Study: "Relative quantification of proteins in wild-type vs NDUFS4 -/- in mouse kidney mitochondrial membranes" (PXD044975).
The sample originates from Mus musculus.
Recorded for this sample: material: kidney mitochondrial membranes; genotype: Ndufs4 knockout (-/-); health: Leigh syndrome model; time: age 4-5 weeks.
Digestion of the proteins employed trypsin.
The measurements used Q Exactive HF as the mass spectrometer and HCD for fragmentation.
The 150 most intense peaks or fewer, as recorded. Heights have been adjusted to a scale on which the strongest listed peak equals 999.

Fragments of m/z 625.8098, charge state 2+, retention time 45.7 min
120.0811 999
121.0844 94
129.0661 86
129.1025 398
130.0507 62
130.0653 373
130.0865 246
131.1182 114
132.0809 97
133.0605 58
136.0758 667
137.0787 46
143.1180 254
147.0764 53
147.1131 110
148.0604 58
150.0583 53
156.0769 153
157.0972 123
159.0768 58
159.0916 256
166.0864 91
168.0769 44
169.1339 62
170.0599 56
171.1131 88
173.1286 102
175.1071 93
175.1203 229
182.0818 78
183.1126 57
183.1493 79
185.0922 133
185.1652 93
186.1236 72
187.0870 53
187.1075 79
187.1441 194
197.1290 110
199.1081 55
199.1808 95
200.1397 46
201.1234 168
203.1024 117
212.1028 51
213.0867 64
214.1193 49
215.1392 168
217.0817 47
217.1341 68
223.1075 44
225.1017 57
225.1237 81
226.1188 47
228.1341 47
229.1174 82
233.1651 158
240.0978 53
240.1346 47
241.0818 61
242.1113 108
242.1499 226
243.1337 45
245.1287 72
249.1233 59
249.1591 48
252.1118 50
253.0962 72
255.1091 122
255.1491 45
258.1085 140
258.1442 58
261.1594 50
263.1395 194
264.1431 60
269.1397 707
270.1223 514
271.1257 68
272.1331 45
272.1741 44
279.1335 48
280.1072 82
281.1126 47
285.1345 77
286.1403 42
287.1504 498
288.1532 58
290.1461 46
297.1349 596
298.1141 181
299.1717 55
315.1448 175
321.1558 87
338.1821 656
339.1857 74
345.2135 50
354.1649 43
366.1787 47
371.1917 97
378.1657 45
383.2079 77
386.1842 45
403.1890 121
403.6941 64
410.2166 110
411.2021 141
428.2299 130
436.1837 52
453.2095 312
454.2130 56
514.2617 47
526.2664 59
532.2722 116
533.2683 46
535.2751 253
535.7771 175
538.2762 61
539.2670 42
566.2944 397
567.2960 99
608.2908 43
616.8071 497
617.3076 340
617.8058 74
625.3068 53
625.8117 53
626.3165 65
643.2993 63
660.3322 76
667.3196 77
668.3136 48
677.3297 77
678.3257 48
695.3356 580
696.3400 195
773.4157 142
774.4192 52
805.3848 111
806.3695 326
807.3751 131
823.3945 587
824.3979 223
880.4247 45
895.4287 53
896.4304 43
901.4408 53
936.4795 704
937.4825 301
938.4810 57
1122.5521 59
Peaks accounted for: 182.0818 y1, 338.1821 y2, 453.2095 y3, 566.2944 y4, 695.3356 y5, 823.3945 y6, 936.4795 y7, 1122.5521 y8, 315.1448 b2, 428.2299 b3, 535.2751 b8^2, 321.1558 y2-NH3, 436.1837 y3-NH3, 677.3297 y5-H2O, 805.3848 y6-H2O, 806.3695 y6-NH3, 297.1349 b2-H2O, 410.2166 b3-H2O, 411.2021 b3-NH3, 538.2762 b4-H2O, 539.2670 b4-NH3, 667.3196 b5-H2O, 895.4287 b7-H2O, 526.2664 b8-H2O^2, 287.1504 a2, 616.8071 p-H2O^2, 625.8117 p^2, 201.1234 ID-CO internal, 215.1392 EI-CO internal, 225.1237 EI-H2O internal, 229.1174 ID internal, 240.0978 QE-H2O internal, 242.1499 LQ internal, 243.1337 EI internal, 258.1085 QE internal, 272.1331 DR internal, 371.1917 LQE internal, 514.2617 EIDR internal, 136.0758 imm Y, 159.0916 imm W, 137.0787 imm Y 13C, 288.1532 a2 13C, 339.1857 y2 13C, 454.2130 y3 13C, 535.7771 b8^2 13C, 567.2960 y4 13C, 617.3076 p-H2O^2 13C, 617.8058 p-H2O^2 13C2, 626.3165 p^2 13C, 696.3400 y5 13C, 807.3751 y6-NH3 13C, 824.3979 y6 13C, 896.4304 b7-H2O 13C, 937.4825 y7 13C, 938.4810 y7 13C2
Suggested sequence: QWLQEIDRY
Probability: 99%
Modified residues: none
Calculated monoisotopic mass: 1249.6091 Da
Precursor mass error: -3.3 ppm
Intensity explained: 51%
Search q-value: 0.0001
Precursor neutral mass: 1249.605 Da
Termini: one end was not made by the enzyme